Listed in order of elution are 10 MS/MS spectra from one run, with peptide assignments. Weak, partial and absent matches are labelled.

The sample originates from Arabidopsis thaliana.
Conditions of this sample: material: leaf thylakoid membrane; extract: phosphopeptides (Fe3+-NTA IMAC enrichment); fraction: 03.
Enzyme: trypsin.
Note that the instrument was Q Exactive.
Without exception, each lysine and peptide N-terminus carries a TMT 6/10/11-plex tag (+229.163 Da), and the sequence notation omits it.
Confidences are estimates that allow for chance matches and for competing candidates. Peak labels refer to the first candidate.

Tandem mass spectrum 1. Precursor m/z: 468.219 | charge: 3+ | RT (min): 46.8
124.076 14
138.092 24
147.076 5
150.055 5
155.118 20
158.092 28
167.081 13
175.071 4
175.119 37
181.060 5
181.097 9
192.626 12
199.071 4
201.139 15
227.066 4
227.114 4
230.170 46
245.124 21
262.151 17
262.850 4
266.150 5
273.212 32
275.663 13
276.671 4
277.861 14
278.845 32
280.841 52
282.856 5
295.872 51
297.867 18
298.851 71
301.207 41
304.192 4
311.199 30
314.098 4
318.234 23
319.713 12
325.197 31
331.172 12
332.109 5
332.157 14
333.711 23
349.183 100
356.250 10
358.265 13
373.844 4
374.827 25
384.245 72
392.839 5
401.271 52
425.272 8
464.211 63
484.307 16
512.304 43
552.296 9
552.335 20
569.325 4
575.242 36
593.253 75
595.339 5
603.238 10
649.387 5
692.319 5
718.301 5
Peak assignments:
175.12 y1
262.15 y2
349.18 y3
464.21 y4
593.25 y5
692.32 y6
301.21 b1
158.09 y1-NH3
245.12 y2-NH3
331.17 y3-H2O
332.16 y3-NH3
575.24 y5-H2O
384.25 b2-H3PO4
512.30 b3-H3PO4
273.21 a1
147.08 internal-SS-CO
175.07 internal-SS
314.10 internal-EDS-H2O
332.11 internal-EDS
230.17 whole tag
Sequence: AT(+79.97)QTVEDSSR
How sure: fairly high, 90%
Other candidates: ATQT(+79.97)VEDSSR - very low, 5%
Formula: C50[13C]4H93N15[15N]O25P | Intensity explained: 48% | Bonds covered: 7 of 9 | Neutral mass: 1401.635 Da

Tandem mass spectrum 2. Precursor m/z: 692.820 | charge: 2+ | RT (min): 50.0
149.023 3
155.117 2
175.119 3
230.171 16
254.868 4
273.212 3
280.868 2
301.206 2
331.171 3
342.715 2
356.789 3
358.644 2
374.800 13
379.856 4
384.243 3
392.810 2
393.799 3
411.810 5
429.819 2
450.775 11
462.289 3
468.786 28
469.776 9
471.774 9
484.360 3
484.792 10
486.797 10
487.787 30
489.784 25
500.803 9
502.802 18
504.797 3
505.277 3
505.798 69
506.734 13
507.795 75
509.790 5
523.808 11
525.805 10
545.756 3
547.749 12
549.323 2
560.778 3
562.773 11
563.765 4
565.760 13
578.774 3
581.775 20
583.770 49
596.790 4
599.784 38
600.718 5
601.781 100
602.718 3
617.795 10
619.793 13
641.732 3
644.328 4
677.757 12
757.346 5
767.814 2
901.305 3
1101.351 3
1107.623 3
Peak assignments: none made
Sequence: not identified
Neutral mass: 1383.625 Da

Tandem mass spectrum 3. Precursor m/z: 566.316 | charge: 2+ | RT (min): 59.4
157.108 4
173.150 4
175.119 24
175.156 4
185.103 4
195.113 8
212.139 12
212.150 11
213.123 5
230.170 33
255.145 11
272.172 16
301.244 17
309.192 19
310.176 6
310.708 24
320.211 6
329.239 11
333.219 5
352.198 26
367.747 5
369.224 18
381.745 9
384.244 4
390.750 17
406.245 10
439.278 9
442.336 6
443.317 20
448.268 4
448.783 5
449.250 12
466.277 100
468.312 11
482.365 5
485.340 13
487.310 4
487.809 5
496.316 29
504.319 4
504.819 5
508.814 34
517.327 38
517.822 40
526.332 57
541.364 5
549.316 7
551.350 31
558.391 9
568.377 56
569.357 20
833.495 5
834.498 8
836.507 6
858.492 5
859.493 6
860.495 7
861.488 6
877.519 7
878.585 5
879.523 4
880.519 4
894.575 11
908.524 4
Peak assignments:
175.12 y1
272.17 y2
369.22 y3
466.28 y4
329.24 b1
485.34 b2
157.11 y1-H2O
255.15 y2-NH3
352.20 y3-NH3
448.27 y4-H2O
449.25 y4-NH3
549.32 y5-H3PO4
468.31 b2-NH3
568.38 b3-H3PO4
333.22 b4-H3PO4++
381.75 b5-H3PO4++
301.24 a1
517.33 prec-H3PO4++
195.11 internal-PP
230.17 whole tag
Sequence: VRT(+79.97)PPPR
How sure: fairly high, 95%
Formula: C44[13C]4H84N14[15N]O14P | Intensity explained: 46% | Bonds covered: 6 of 6 | Neutral mass: 1130.617 Da

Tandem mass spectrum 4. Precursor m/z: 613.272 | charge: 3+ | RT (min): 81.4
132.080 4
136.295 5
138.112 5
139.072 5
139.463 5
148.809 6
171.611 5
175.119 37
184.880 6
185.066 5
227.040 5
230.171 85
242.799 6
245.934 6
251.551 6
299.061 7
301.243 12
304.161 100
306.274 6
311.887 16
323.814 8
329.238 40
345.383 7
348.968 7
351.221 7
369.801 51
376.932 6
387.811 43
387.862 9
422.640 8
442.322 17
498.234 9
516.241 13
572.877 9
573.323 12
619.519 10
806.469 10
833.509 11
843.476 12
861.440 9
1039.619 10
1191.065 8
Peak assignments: none made
Sequence: no confident match
Neutral mass: 1836.794 Da

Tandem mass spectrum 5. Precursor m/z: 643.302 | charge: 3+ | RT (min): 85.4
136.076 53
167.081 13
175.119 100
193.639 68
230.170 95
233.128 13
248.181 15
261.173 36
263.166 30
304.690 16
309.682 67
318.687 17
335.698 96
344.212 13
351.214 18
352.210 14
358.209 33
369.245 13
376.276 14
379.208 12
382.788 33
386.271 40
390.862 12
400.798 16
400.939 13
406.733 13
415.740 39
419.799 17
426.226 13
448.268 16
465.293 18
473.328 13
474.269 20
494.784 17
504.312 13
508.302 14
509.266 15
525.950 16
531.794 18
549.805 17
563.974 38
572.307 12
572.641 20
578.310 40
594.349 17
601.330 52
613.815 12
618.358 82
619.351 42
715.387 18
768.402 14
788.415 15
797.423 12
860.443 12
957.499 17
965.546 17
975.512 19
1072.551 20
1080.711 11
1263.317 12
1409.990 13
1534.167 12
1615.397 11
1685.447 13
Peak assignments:
175.12 y1
263.17 y4++
386.27 b1
193.64 b1++
508.30 y4-NH3
594.35 y5-H3PO4
379.21 y6-H3PO4++
509.27 y8-H3PO4++
618.36 b3-H3PO4
309.68 b3-H3PO4++
358.21 b4-H3PO4++
406.73 b5-H3PO4++
975.51 b6-H3PO4
351.21 internal-PPR
136.08 Imm-Y
230.17 whole tag
Sequence: RYS(+79.97)PPYYS(+79.97)PPRR
How sure: very low, 30%
Neutral mass: 1926.884 Da

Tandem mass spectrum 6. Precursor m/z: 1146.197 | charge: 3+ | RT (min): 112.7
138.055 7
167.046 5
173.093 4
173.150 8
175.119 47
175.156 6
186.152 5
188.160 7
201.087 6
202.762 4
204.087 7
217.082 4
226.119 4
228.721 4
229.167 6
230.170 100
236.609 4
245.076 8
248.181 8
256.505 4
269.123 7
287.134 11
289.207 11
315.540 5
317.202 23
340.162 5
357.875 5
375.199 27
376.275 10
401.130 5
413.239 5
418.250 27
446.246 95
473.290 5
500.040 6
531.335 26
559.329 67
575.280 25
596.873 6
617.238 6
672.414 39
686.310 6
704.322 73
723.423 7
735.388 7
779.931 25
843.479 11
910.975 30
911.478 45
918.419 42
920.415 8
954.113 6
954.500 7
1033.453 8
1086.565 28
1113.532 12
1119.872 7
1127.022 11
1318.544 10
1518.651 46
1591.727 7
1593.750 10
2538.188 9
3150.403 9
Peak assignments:
175.12 y1
375.20 y3
575.28 y5
704.32 y6
918.42 y8
1033.45 y9
317.20 b1
446.25 b2
559.33 b3
672.41 b4
843.48 b6
1086.57 b8
779.93 b10++
910.98 b12++
954.50 b13++
287.13 y2-NH3
686.31 y6-H2O
1318.54 y12-H3PO4
1518.65 y14-H3PO4
1127.02 y18-H3PO4++
289.21 a1
418.25 a2
531.34 a3
1113.53 prec-H3PO4+++
173.09 internal-EA-CO
201.09 internal-EA
217.08 internal-ED-CO
245.08 internal-ED
413.24 internal-EIIG
473.29 internal-DK
735.39 internal-DKDF
230.17 whole tag
911.48 b12++ M+1
Sequence: SEIIGNQDKDFDSISS(+79.97)EDVDEAEAER
How sure: low, 50%
Other candidates: SEIIGNQDKDFDSIS(+79.97)SEDVDEAEAER - low, 45%
Neutral mass: 3435.569 Da

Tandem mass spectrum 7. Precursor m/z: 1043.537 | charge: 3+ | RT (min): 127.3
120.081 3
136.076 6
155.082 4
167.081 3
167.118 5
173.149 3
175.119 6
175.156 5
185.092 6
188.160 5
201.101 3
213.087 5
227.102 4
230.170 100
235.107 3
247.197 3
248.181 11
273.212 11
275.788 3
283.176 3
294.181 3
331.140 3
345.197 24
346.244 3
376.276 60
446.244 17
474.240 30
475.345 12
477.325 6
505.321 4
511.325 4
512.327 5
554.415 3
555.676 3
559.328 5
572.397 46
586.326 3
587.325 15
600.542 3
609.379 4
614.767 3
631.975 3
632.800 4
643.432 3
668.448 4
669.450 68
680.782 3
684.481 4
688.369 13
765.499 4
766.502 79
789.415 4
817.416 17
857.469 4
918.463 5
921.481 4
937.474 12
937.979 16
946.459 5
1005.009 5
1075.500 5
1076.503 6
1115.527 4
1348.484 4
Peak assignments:
376.28 y1
475.35 y2
572.40 y3
669.45 y4
766.50 y5
345.20 b1
474.24 b2
587.33 b3
688.37 b4
817.42 b5
946.46 b6
1075.50 b7
937.47 b13-H3PO4++
1115.53 b15-H2O++
446.24 a2
559.33 a3
789.42 a5
918.46 a6
185.09 internal-DP-CO
213.09 internal-DP
294.18 internal-PPV
136.08 Imm-Y
230.17 whole tag
937.98 b13-H3PO4++ M+1
1076.50 b7 M+1
Sequence: DELTEEES(+79.97)LSGKDYLDPPPVK
How sure: medium, 65%
Other candidates: DELTEEESLS(+79.97)GKDYLDPPPVK - very low, 25%; DELTEEESLSGKDY(+79.97)LDPPPVK - very low, 5%
Neutral mass: 3127.589 Da

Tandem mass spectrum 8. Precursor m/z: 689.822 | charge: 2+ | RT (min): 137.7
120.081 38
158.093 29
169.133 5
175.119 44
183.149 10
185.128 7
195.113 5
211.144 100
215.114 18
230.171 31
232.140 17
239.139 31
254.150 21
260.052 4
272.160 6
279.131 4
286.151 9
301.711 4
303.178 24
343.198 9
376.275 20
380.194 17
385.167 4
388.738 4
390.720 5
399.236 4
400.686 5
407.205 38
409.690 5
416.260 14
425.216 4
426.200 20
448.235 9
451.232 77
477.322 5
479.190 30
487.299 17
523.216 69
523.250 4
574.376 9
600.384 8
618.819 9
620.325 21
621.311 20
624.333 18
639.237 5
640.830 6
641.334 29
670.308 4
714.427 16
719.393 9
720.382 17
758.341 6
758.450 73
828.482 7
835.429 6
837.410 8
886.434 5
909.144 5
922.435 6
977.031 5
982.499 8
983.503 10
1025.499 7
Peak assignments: none made
Sequence: unassigned
Neutral mass: 1377.629 Da

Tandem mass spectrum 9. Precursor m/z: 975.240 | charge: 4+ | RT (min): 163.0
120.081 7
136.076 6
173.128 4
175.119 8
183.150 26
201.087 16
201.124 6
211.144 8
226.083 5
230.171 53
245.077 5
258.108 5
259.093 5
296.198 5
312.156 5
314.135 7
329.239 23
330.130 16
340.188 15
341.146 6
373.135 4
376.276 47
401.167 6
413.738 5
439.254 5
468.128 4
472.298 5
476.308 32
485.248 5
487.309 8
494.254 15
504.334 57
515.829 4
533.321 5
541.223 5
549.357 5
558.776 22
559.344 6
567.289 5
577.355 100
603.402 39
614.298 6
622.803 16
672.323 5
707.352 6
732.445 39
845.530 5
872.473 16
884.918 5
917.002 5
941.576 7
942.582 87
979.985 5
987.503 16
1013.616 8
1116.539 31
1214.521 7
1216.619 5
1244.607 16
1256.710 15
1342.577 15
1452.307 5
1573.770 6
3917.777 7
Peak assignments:
376.28 y1
504.33 y2
603.40 y3
732.45 y4
845.53 y5
942.58 y6
1013.62 y7
1256.71 y9
329.24 b1
476.31 b2
577.36 b3
1214.52 b8
1342.58 b9
487.31 y2-NH3
559.34 b3-H2O
872.47 b6-H3PO4
987.50 b7-H3PO4
1116.54 b8-H3PO4
1244.61 b9-H3PO4
549.36 a3
173.13 internal-VT-CO
183.15 internal-PI-CO
201.09 internal-AE
201.12 internal-VT
211.14 internal-PI
245.08 internal-ED
258.11 internal-EQ
259.09 internal-EE
330.13 internal-AEE
340.19 internal-PIE
373.14 internal-DEQ
401.17 internal-AAEE
439.25 internal-PIEV
120.08 Imm-F
230.17 whole tag
Sequence: VFTPS(+79.97)EDEQVSAAEEALVTETVNEAPIEVQK
How sure: fairly high, 95%
Formula: C161[13C]8H272N37[15N]2O63P | Intensity explained: 80% | Bonds covered: 13 of 30 | Neutral mass: 3896.931 Da

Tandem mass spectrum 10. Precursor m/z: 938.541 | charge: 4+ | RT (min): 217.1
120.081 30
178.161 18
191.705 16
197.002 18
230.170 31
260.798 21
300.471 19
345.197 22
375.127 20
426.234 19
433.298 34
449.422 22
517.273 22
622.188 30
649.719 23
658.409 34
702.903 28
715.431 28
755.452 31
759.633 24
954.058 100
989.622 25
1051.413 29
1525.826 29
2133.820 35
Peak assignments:
433.30 y2
658.41 y5
715.43 y6
345.20 b1
954.06 b13++
120.08 Imm-F
230.17 whole tag
Sequence: DPLKLPWAELGIDIVIEGTGVFVDGPGAGK
How sure: low, 60%
Neutral mass: 3750.135 Da